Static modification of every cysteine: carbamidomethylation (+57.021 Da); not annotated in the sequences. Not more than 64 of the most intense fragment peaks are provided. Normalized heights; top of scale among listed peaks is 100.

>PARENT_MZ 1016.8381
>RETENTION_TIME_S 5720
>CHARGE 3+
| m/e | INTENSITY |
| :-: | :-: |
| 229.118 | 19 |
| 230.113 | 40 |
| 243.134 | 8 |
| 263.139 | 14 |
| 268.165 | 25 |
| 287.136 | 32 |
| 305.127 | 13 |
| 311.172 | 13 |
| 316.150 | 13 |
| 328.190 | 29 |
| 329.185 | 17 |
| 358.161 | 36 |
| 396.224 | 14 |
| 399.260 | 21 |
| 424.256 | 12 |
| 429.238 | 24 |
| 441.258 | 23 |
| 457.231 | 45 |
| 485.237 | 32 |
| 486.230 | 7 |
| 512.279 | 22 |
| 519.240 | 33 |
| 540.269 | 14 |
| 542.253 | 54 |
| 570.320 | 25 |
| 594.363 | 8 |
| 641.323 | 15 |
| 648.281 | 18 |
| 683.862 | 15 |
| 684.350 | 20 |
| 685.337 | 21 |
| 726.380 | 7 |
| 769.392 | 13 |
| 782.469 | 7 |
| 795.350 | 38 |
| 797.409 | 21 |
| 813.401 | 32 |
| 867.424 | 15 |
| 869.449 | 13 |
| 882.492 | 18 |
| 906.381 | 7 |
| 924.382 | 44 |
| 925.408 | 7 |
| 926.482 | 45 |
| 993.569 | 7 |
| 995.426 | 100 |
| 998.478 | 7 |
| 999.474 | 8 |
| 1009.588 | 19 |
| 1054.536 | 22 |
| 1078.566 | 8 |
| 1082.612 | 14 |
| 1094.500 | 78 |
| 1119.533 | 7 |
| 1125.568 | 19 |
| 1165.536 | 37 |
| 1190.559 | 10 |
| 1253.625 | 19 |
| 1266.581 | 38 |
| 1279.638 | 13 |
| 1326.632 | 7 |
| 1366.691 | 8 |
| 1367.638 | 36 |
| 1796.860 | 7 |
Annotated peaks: {"y(4)": 519.240, "y(5)": 648.281, "y(6)": 795.350, "y(7)": 924.382, "y(8)": 995.426, "y(9)": 1094.500, "y(10)": 1165.536, "y(11)": 1266.581, "y(12)": 1367.638, "b(2)": 243.134, "b(3)": 358.161, "b(4)": 457.231, "b(5)": 570.320, "b(6)": 685.337, "b(7)": 813.401, "b(8)": 926.482, "b(9)": 1054.536, "b(10)": 1125.568, "b(11)": 1253.625, "y(7)-H2O": 906.381, "ID internal": 229.118, "LSD internal": 316.150, "DQIQ internal": 485.237}
Peptide: LEDVIDQIQAQLSDLTTAVAEFEDQEK
Confidence: 99%
Monoisotopic mass: 3047.4823 Da
Mass error: +3.3 ppm
Share of listed intensity explained: 54%
Bond coverage: 19 of 26
Source protein: KASH domain-containing protein (PSYICH_LOCUS12718, A0A9P0D983)
Position in protein: 4902-4928
Species: Psylliodes chrysocephalus
Order taken from the database: L1-E2, L12-L15, D24-K27

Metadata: The sample was obtained from Psylliodes chrysocephalus. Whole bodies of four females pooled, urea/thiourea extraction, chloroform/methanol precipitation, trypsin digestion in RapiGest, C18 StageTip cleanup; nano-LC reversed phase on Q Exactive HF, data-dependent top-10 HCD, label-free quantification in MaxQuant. Sample details: material: whole body, adult females (pool of 4). Proteins were subjected to digestion with trypsin. Note that fragmentation was by HCD.